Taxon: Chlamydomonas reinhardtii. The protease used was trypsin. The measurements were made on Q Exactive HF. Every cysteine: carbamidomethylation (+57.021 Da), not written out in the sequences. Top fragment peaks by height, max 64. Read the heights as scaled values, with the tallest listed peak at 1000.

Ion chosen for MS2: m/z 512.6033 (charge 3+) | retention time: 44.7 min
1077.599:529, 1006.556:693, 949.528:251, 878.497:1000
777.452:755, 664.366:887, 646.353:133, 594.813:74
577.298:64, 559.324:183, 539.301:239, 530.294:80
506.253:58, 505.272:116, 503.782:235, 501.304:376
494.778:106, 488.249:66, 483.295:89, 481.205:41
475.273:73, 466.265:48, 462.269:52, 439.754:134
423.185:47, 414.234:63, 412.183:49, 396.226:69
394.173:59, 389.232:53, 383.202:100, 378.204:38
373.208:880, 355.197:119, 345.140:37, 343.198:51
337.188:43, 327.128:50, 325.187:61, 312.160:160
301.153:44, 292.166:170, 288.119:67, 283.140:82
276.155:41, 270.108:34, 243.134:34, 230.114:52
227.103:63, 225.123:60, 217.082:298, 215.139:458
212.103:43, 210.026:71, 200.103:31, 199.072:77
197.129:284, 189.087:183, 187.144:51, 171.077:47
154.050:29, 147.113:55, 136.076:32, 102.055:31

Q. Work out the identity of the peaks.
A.
147.113	y1 +K
276.155	y2 +E
373.208	y3 +P
501.304	y4 +K
664.366	y5 +Y
777.452	y6 +L
389.232	y6++
878.497	y7 +T
439.754	y7++
949.528	y8 +A
475.273	y8++
1006.556	y9 +G
503.782	y9++
1077.599	y10 +A
539.301	y10++
243.134	b2 +EI
355.197	y3-H2O
483.295	y4-H2O
646.353	y5-H2O
466.265	y8-H2O++
494.778	y9-H2O++
530.294	y10-H2O++
594.813	y11-H2O++
225.123	b2-H2O
102.055	a1
215.139	a2
189.087	int. SE-CO
199.072	int. SE-H2O
200.103	int. AGA
212.103	int. GAT-H2O
217.082	int. SE
227.103	int. PE
230.114	int. GAT
270.108	int. SEA-H2O
288.119	int. SEA
292.166	int. YK
301.153	int. AGAT
343.198	int. GATL
345.140	int. SEAG
378.204	int. TLY
136.076	imm. Y

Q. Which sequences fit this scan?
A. {"EISEAGATLYKPEK": "confident, 99%"}

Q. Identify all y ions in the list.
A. y1, y2, y3, y4, y5, y6, y7, y8, y9 and y10.

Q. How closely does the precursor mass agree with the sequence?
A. Theoretical m/z 512.6032; mass error +0.1 ppm.

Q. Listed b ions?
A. b2.